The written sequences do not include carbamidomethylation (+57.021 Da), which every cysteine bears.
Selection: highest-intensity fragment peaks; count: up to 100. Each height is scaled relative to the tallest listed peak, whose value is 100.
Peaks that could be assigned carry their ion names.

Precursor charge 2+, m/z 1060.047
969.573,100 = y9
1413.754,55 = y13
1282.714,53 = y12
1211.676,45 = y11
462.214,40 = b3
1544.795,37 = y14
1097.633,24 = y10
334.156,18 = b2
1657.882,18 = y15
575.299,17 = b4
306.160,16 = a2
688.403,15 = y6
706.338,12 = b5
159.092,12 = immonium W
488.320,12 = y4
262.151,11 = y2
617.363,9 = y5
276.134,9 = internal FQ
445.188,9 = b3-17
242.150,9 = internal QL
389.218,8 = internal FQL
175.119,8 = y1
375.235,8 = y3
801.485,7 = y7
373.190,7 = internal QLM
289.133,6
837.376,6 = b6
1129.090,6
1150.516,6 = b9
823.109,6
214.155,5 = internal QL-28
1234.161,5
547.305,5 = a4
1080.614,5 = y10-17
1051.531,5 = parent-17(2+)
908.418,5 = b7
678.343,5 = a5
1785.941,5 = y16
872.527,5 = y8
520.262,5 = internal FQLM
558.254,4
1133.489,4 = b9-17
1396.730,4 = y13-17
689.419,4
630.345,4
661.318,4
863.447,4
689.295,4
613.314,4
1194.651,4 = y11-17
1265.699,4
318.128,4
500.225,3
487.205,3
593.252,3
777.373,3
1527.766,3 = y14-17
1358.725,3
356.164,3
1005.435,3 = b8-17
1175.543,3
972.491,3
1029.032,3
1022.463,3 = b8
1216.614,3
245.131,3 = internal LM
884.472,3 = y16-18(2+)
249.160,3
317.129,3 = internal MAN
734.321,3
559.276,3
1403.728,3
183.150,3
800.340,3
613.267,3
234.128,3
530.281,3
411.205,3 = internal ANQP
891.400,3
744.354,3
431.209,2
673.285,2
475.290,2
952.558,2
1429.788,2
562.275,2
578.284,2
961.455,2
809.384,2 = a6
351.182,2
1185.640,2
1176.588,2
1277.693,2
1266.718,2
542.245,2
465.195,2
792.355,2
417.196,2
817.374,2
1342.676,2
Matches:
#1 WFQLMMANQPALAELLSR (almost certain, 99%)
Mods: none; Theoretical neutral mass: 2118.0754 Da; Matched intensity: 80%; Backbone bonds with an ion: 16 of 17; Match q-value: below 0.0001; Protein: Succinate-semialdehyde dehydrogenase (GPY51_03460, A0A6L9JMJ0); Neutral mass: 2118.079 Da

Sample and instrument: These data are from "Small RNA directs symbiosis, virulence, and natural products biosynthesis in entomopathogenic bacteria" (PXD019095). Sample source (organism): Photorhabdus laumondii. The study examines how the Hfq-dependent small RNA ArcZ controls specialized metabolite production in entomopathogenic bacteria by base-pairing with the mRNA of the repressor HexA. Label-free proteomics of bacterial cell pellets was used alongside transcriptomics to describe the regulon. The enzyme used for digestion was trypsin. MS instrument: Q Exactive.